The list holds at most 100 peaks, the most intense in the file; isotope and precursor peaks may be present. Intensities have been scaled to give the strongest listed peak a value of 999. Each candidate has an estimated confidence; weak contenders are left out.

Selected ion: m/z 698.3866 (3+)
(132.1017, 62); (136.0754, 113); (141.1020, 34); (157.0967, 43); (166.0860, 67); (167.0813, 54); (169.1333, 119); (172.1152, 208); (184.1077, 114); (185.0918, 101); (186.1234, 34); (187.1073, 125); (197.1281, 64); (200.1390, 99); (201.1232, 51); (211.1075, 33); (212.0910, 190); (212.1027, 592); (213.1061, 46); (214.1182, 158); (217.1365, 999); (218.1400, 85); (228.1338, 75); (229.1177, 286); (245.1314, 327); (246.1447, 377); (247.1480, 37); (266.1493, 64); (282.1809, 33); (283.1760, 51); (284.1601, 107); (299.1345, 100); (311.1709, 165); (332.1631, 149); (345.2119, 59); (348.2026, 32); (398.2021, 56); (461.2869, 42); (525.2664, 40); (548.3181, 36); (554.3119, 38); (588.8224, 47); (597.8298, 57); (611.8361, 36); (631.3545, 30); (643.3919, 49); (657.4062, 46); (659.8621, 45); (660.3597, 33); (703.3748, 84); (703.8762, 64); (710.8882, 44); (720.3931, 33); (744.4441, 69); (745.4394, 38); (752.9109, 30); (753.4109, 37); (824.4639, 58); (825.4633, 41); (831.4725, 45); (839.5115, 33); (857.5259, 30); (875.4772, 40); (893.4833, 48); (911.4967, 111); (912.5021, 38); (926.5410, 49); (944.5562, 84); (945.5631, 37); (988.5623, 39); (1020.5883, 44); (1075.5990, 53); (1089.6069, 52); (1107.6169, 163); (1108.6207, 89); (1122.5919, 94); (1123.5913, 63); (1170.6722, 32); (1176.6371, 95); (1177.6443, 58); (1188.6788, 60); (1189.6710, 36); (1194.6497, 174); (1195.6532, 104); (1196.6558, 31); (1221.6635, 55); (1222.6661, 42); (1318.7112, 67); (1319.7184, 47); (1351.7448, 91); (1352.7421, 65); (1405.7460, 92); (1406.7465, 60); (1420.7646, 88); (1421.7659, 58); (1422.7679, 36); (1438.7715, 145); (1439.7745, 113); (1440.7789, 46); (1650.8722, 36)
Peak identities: y1 (132.1017); y2 (246.1447); y3 (345.2119); b2 (245.1314); b3 (332.1631); b8 (875.4772); b9 (988.5623); b10 (1075.5990); b11 (1188.6788); b12 (1351.7448); b13 (1438.7715); y2-H2O (228.1338); y2-NH3 (229.1177); y15-NH3²⁺ (824.4639); b11-H2O (1170.6722); b13-H2O (1420.7646); b13-H2O²⁺ (710.8882); a2 (217.1365); int SPV-H2O (266.1493); int SPV (284.1601); int SPN (299.1345); int PNV (311.1709); int PIH (348.2026); int SPNV (398.2021); int PIHL (461.2869); int PIHLS (548.3181); int PVPIHL (657.4062); imm(Y) (136.0754); a2 isotope (218.1400); y2 isotope (247.1480); b12 isotope (1352.7421); b13-H2O isotope (1421.7659); b13-H2O 2nd isotope (1422.7679); b13 isotope (1439.7745); b13 2nd isotope (1440.7789)
Peptide: MISPVPIHLSIYSPNVVNL (confidence 0.99)
Modified residues: none | Error: -0.5 ppm | Explained intensity: 46% | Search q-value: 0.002 | Peptide ends: one end was not made by the enzyme | Order not shown by the fragments: M1-I2, P4-H8, P14-V16

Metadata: The sample was prepared from Marchantia polymorpha. The proteins had been digested by trypsin. Spectra from Orbitrap Exploris 480, fragmentation method HCD.